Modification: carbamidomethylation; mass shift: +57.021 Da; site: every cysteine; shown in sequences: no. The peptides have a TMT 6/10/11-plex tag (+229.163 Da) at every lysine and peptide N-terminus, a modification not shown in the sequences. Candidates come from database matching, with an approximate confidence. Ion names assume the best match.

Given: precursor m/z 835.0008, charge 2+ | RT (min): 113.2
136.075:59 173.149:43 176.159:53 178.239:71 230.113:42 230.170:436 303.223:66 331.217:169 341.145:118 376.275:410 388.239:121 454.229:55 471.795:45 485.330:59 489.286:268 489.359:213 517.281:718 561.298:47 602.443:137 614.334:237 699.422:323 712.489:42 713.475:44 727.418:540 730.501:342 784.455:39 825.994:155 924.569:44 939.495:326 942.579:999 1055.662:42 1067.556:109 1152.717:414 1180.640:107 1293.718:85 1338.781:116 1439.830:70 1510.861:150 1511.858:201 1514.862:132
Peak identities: 230.17 -> whole tag, 303.22 -> a1, 331.22 -> b1, 341.15 -> int(PDQ), 376.28 -> y1, 388.24 -> b2, 454.23 -> int(IPDQ), 471.80 -> y6++, 489.29 -> a3, 489.36 -> y2, 517.28 -> b3, 602.44 -> y3, 614.33 -> b4, 699.42 -> a5, 712.49 -> y4-H2O, 713.48 -> y4-NH3, 727.42 -> b5, 730.50 -> y4, 825.99 -> prec-H2O++, 924.57 -> y6-H2O, 939.50 -> b7, 942.58 -> y6, 1055.66 -> y7, 1067.56 -> b8, 1152.72 -> y8, 1180.64 -> b9, 1293.72 -> b10, 1338.78 -> y10
Match: TGEPIPDQLLK, probability 99%
Modified residues: only the fixed ones; Calculated monoisotopic mass: 1667.9864 Da; Mass error: +0.4 ppm; Share of listed intensity explained: 87%; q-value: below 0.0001; From protein: 3-hydroxyanthranilate 3,4-dioxygenase (HAAO, A0ABI7XLV2); Taxon: Felis catus

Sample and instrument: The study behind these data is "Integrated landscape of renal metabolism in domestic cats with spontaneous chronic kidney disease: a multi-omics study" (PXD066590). The sample originates from Felis catus. Recorded for this sample: material: kidney cortex. Digestion protease: trypsin. Run on Orbitrap Fusion Lumos.